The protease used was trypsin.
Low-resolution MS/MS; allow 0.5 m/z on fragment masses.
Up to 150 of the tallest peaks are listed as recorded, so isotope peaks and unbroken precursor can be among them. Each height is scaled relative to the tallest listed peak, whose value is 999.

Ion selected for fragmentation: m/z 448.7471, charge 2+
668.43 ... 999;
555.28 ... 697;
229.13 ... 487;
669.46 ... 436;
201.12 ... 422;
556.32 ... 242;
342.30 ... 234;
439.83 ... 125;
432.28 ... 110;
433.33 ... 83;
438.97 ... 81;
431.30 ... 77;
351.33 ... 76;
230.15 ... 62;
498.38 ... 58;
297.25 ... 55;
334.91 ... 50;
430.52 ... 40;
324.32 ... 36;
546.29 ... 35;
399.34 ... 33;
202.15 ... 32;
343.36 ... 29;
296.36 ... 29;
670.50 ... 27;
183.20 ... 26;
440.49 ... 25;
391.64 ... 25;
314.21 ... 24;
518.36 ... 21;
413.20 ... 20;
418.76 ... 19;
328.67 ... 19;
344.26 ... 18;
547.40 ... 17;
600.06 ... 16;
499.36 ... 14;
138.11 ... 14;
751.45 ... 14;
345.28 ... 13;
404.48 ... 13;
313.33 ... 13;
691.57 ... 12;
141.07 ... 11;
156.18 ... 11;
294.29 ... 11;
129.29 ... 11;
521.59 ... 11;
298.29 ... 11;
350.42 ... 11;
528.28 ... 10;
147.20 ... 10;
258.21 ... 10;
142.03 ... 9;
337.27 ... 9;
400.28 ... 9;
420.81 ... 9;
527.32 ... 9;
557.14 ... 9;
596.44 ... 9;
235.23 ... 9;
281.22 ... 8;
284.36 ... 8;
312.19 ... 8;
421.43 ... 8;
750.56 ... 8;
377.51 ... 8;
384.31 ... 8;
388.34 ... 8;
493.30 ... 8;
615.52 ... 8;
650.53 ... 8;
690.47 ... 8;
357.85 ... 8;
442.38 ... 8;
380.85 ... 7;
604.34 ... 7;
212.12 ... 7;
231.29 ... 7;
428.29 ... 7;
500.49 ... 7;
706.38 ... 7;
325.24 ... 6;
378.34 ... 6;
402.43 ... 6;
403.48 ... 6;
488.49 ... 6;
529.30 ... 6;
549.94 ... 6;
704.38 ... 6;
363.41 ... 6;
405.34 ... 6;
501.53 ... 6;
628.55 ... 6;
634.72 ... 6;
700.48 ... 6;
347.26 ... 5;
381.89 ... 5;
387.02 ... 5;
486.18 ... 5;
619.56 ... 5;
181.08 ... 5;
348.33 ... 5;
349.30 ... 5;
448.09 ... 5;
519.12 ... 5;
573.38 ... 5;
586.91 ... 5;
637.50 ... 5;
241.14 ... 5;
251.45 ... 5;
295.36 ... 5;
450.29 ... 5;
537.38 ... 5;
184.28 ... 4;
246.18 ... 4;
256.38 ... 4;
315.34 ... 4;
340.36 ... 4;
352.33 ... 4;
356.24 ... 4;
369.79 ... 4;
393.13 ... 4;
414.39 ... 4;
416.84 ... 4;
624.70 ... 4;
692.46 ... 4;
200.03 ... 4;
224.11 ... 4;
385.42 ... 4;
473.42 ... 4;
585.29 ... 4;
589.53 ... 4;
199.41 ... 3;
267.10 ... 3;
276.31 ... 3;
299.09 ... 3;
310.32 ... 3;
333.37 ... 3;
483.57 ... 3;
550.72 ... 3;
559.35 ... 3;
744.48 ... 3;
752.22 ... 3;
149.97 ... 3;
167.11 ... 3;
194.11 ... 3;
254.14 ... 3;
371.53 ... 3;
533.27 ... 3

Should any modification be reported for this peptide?
Modifications to report: none.

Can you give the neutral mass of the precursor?
Multiplying (m/z − 1.00728) by 2 gives a neutral mass of 895.480 Da.

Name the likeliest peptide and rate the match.
DLIGFGFK, 99%

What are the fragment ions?
y3 = 351.33; y4 = 498.38; y5 = 555.28; y6 = 668.43; y6++ = 334.91; b2 = 229.13; b3 = 342.30; b4 = 399.34; b5 = 546.29; b3-H2O = 324.32; a2 = 201.12; a3 = 314.21; a5 = 518.36; precursor-H2O++ = 439.83; y3 isotope = 352.33; b4 isotope = 400.28; y4 isotope = 499.36; b5 isotope = 547.40; y5 isotope = 556.32; y6 isotope = 669.46

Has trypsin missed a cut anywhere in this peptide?
None present.

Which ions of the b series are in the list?
b2, b3, b4 and b5.